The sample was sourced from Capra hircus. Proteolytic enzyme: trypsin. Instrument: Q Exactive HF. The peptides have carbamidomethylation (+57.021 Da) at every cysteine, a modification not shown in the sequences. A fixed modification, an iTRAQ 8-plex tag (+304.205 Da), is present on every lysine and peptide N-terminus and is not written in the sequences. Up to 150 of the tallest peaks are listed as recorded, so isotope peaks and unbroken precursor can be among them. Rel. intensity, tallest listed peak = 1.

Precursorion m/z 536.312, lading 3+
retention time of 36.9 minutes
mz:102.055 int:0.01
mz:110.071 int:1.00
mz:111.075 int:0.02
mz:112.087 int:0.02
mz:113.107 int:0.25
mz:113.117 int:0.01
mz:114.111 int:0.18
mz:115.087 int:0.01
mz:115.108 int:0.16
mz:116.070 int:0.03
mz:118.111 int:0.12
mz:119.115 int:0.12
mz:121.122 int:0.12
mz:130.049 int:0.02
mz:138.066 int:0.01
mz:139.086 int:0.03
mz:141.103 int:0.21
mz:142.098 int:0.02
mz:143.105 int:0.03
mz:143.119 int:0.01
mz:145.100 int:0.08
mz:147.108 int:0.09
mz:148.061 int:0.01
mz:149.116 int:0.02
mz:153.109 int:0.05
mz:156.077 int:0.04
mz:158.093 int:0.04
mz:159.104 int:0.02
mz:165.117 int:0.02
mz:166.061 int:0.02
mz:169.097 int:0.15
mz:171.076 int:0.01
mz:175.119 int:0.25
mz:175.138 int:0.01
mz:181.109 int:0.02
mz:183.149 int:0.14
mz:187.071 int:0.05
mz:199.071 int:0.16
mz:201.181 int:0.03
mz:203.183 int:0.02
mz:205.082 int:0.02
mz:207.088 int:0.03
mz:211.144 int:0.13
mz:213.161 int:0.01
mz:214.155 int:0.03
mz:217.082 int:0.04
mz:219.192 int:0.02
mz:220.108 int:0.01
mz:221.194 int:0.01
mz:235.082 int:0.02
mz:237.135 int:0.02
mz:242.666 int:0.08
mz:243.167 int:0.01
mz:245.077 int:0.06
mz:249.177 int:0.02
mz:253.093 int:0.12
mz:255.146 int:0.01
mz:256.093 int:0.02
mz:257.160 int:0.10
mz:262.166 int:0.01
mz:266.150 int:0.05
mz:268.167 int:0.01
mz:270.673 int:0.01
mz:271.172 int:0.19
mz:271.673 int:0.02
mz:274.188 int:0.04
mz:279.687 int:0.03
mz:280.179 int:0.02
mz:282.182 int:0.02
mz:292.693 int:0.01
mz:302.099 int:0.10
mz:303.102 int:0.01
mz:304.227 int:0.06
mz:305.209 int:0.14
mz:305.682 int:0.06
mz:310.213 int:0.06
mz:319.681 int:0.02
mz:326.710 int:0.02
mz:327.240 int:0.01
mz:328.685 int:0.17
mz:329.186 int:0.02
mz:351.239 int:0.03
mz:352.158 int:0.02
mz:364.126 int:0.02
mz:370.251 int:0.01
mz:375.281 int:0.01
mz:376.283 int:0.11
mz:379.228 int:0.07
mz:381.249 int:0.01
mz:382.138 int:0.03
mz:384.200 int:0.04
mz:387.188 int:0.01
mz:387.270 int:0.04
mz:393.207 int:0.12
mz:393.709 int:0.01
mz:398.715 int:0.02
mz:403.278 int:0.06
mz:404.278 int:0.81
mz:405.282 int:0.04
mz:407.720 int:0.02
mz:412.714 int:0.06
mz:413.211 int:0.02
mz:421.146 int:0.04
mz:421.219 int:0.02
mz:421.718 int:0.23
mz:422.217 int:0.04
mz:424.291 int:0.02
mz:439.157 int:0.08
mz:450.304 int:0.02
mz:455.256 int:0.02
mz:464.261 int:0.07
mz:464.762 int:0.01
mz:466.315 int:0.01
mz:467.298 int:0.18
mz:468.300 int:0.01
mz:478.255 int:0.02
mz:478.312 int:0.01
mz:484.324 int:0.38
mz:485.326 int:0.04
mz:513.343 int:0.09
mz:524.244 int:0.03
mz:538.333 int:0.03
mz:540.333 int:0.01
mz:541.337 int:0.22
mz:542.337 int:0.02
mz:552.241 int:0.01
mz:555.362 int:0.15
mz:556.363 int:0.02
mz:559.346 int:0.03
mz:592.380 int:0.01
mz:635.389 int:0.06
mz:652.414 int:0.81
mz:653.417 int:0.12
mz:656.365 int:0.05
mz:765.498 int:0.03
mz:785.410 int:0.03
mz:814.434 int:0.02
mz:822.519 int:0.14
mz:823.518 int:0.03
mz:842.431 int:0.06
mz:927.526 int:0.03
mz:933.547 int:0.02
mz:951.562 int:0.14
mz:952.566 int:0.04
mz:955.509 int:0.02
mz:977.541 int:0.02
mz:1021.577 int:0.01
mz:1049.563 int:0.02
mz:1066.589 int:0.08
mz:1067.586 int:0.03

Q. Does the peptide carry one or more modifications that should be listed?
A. Yes, report deamidation on N3.

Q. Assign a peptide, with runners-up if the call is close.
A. VHN(deam)EGLPAPIVR (very strong, 99%)

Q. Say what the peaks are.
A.
175.119,y(1)
274.188,y(2)
387.270,y(3)
484.324,y(4)
242.666,y(4)²⁺
555.362,y(5)
652.414,y(6)
326.710,y(6)²⁺
765.498,y(7)
822.519,y(8)
951.562,y(9)
1066.589,y(10)
404.278,b(1)
541.337,b(2)
271.172,b(2)²⁺
656.365,b(3)
328.685,b(3)²⁺
785.410,b(4)
393.207,b(4)²⁺
842.431,b(5)
421.718,b(5)²⁺
955.509,b(6)
158.093,y(1)-NH3
257.160,y(2)-NH3
466.315,y(4)-H2O
467.298,y(4)-NH3
538.333,y(5)-NH3
635.389,y(6)-NH3
933.547,y(9)-H2O
1049.563,y(10)-NH3
262.166,b(2)-H2O²⁺
319.681,b(3)-H2O²⁺
384.200,b(4)-H2O²⁺
412.714,b(5)-H2O²⁺
376.283,a(1)
513.343,a(2)
814.434,a(5)
927.526,a(6)
141.103,int PA-CO
169.097,int PA
183.149,int LP-CO
187.071,int EG
211.144,int LP
213.161,int IV
217.082,int N(deam)E-CO
245.077,int N(deam)E
253.093,int HN(deam)
266.150,int PAP
268.167,int GLP
282.182,int LPA
302.099,int N(deam)EG
310.213,int PIV
364.126,int HN(deam)E-H2O
381.249,int APIV
382.138,int HN(deam)E
439.157,int HN(deam)EG
102.055,immonium E
110.071,immonium H
112.087,immonium R-NH3
113.107,tag reporter
113.117,tag reporter
114.111,tag reporter
115.108,tag reporter
118.111,tag reporter
119.115,tag reporter
121.122,tag reporter
111.075,immonium H M+1
243.167,y(4)²⁺ M+1
271.673,b(2)²⁺ M+1
303.102,int N(deam)EG M+1
329.186,b(3)²⁺ M+1
393.709,b(4)²⁺ M+1
405.282,b(1) M+1
422.217,b(5)²⁺ M+1
468.300,y(4)-NH3 M+1
485.326,y(4) M+1
542.337,b(2) M+1
556.363,y(5) M+1
653.417,y(6) M+1
823.518,y(8) M+1
952.566,y(9) M+1
1067.586,y(10) M+1